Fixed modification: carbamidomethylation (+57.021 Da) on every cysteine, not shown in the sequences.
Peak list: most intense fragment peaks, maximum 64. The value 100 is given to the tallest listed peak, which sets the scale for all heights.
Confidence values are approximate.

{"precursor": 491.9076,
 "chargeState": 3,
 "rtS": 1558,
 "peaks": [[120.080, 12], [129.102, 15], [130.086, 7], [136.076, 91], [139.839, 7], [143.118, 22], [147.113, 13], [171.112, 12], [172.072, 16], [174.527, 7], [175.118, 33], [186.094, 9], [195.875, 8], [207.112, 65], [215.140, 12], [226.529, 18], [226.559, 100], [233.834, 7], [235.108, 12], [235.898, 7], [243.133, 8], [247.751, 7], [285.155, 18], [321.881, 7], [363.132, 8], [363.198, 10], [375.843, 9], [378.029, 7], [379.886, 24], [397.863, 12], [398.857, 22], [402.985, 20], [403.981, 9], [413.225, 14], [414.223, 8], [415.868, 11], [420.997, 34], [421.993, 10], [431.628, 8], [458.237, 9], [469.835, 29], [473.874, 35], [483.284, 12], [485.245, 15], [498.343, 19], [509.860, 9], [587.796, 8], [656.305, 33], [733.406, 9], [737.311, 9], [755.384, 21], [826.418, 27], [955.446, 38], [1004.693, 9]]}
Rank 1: AYNGLEAVNETHR, confident
Molecular formula: C62H96N20O22; Theoretical neutral mass: 1472.7008 Da; Precursor mass error: +0.1 ppm; Intensity explained: 35%; Bonds covered: 7 of 12; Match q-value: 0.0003; Source protein: ARM repeat-containing protein (FOMPIDRAFT_148769, S8FBW6); Protein positions: 484-496; Measured neutral mass: 1472.701 Da; Residues whose order the peaks leave open: A1-Y2, N3-L5, N9-E10, T11-H12
Fragment assignments: 136.076 is Imm-Y, 175.118 is y1, 207.112 is y3 2+, 235.108 is b2, 285.155 is internal NGL, 413.225 is y3, 656.305 is y5, 755.384 is y6, 826.418 is y7, 955.446 is y8

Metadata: The sample was sourced from Fomitopsis pinicola. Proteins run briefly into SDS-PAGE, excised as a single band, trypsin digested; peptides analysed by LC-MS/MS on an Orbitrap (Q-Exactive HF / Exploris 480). Digestion was done with trypsin. Instrument | Orbitrap Exploris 480.